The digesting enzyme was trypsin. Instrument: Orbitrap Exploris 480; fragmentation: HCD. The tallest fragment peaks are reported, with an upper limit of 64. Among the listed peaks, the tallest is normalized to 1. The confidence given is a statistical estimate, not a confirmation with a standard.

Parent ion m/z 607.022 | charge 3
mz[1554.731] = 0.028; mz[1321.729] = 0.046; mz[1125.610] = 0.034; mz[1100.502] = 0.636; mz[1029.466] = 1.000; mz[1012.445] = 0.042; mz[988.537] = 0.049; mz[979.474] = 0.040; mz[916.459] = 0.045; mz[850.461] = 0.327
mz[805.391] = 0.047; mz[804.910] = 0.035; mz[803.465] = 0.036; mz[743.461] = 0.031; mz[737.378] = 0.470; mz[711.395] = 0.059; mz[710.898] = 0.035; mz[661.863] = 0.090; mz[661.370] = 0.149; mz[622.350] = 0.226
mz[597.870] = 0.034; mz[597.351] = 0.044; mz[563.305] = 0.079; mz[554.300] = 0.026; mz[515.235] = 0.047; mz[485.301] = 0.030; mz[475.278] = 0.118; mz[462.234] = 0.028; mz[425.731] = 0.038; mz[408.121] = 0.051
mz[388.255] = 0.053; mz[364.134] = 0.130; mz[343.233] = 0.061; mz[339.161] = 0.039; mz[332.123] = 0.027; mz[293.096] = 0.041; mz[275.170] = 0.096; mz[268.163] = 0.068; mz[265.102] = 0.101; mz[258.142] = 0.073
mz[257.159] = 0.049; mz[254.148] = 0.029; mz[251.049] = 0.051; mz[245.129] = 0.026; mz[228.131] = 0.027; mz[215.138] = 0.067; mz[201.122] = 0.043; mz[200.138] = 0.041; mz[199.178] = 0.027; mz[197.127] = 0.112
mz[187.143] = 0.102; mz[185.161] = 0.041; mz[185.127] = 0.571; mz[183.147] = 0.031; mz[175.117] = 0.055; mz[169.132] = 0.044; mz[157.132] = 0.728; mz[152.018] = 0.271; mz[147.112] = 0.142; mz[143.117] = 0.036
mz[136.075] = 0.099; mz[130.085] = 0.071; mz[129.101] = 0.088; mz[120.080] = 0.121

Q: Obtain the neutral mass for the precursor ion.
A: M = (m/z − 1.00728) × 3 = 1818.044 Da.

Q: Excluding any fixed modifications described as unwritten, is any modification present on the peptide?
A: The answer is no.

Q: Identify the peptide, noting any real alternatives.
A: LTAIVPVHFINEAAPVK, 99%

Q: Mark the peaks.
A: 661.370 [y12++], 147.112 [y1], 120.080 [F immonium], 197.127 [b2-H2O], 187.143 [a2], 129.101 [y1-H2O], 563.305 [y10++], 130.085 [y1-NH3], 268.163 [b3-H2O], 215.138 [b2], 343.233 [y3], 711.395 [y13++ iso1], 988.537 [y9], 1321.729 [y12], 710.898 [y13++], 1125.610 [y10], 485.301 [y5], 554.300 [y10-H2O++]

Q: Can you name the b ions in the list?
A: b2.

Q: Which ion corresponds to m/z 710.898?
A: At m/z 710.898: y13++, corresponding to the last 13 residues (VPVHFINEAAPVK), charge 2+.

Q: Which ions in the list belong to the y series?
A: y1, y3, y5, y9, y10, y12 and y13.

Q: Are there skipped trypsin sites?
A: No.